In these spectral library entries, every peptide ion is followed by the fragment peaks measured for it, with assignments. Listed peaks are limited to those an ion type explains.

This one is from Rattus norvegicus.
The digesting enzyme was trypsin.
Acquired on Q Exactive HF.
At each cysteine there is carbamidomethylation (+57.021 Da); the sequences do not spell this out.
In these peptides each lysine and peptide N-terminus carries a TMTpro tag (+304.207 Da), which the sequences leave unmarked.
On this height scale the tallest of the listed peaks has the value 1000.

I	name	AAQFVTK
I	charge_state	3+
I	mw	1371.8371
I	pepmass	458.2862
m/z        I          Ion
--------------------------------
120.08     1000       F immonium
173.13     16         internal-VT-CO
200.10     11         internal-AQ
201.12     20         internal-VT
305.21     86         whole tag
348.26     39         a1
376.25     229        b1
419.29     29         a2
447.29     419        b2
451.32     502        y1
452.28     11         precursor-H2O+++
534.36     22         y2-H2O
547.35     84         a3
552.37     715        y2
575.35     915        b3
633.43     23         y3-H2O
651.44     102        y3
694.42     131        a4
705.39     30         b4-NH3
722.42     366        b4
780.50     11         y4-H2O
798.50     27         y4
821.48     12         b5
Confidence: 99%

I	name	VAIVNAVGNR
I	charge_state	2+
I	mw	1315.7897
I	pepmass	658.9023
m/z        I          Ion
--------------------------------
112.09     23         R-NH3 immonium
158.09     44         y1-NH3
175.12     167        y1
272.14     22         y2-NH3
305.21     136        whole tag
329.16     23         y3-NH3
346.18     20         y3
376.29     50         a1
404.28     108        b1
475.32     75         b2
516.29     20         y5
588.40     101        b3
613.31     27         y6-NH3
630.33     33         y6
650.39     25         precursor-NH3++
687.47     63         b4
729.40     51         y7
801.52     44         b5
842.48     46         y8
872.55     61         b6
913.52     182        y9
971.63     21         b7
1316.80    1000       precursor
Confidence: 99%

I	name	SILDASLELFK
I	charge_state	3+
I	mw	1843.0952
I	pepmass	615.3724
m/z        I          Ion
--------------------------------
120.08     181        F immonium
141.07     20         internal-AS-H2O
159.08     25         internal-AS
173.13     66         internal-SL-CO
201.12     51         internal-SL
215.14     64         internal-LE-CO
229.12     63         internal-LD
243.13     101        internal-LE
305.21     51         whole tag
330.17     28         internal-SLE
392.25     70         b1
451.32     598        y1
477.34     21         a2
487.32     29         b2-H2O
505.33     309        b2
598.39     867        y2
618.41     403        b3
711.47     317        y3
733.44     686        b4
776.48     20         a5
804.48     399        b5
822.50     52         y4-H2O
840.51     161        y4
863.52     64         a6
873.50     1000       b6-H2O
891.51     650        b6
953.60     19         y5
986.58     95         b7-H2O
1004.59    69         b7
1133.64    174        b8
Confidence: 99%

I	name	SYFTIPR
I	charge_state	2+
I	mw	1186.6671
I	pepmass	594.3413
m/z        I          Ion
--------------------------------
112.09     62         R-NH3 immonium
120.08     340        F immonium
136.08     203        Y immonium
158.09     68         y1-NH3
175.12     218        y1
255.15     316        y2-NH3
272.17     287        y2
305.21     182        whole tag
385.26     52         y3
392.25     82         b1
394.18     44         internal-YFT-H2O
412.19     44         internal-YFT
486.30     43         y4
555.31     144        b2
633.37     59         y5
674.38     42         a3
702.38     241        b3
775.43     45         a4
785.42     161        b4-H2O
796.43     70         y6
803.43     413        b4
888.52     44         a5
898.50     63         b5-H2O
916.51     75         b5
1187.67    1000       precursor
Confidence: 99%